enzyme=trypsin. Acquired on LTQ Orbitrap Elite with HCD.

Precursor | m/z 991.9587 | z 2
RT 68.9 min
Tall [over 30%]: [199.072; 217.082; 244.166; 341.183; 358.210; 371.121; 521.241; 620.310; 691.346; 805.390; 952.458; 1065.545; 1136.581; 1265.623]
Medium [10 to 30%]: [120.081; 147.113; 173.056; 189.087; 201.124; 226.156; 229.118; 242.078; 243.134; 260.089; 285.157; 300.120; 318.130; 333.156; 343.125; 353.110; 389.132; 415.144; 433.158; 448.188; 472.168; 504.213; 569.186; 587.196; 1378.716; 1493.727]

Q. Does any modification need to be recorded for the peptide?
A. Yes. On the peptide: dioxidation on M15.

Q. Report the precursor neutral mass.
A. Neutral mass = 2 × (m/z − 1.00728) = 1981.903 Da.

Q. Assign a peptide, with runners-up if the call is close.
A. GDSETDLEALFNAVM(diox)NPK (90%)

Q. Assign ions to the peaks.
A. [(952.458, "y8+"), (521.241, "y4+"), (244.166, "y2+"), (1136.581, "y10+"), (805.390, "y7+"), (217.082, "SE internal"), (1065.545, "y9+"), (1265.623, "y11+"), (358.210, "y3+"), (620.310, "y5+"), (691.346, "y6+"), (199.072, "SE-H2O internal"), (371.121, "b4-H2O+"), (341.183, "y3-NH3+"), (504.213, "y4-NH3+"), (242.078, "b3-H2O+"), (260.089, "b3+"), (333.156, "FNA internal"), (120.081, "imm F"), (587.196, "b6-H2O+"), (318.130, "SET internal"), (448.188, "NAVM(diox) internal"), (433.158, "DSET internal"), (389.132, "b4+"), (201.124, "DL-CO internal"), (226.156, "y2-H2O+"), (243.134, "LE internal"), (300.120, "SET-H2O internal"), (1378.716, "y12+"), (147.113, "y1+"), (189.087, "SE-CO internal"), (229.118, "DL internal"), (285.157, "NAV internal"), (1493.727, "y13+"), (173.056, "b2+"), (472.168, "b5-H2O+")]

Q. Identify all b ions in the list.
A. b2, b3 and b4.

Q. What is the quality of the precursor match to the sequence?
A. The mass error is +4.5 ppm, as the calculated m/z is 991.9542.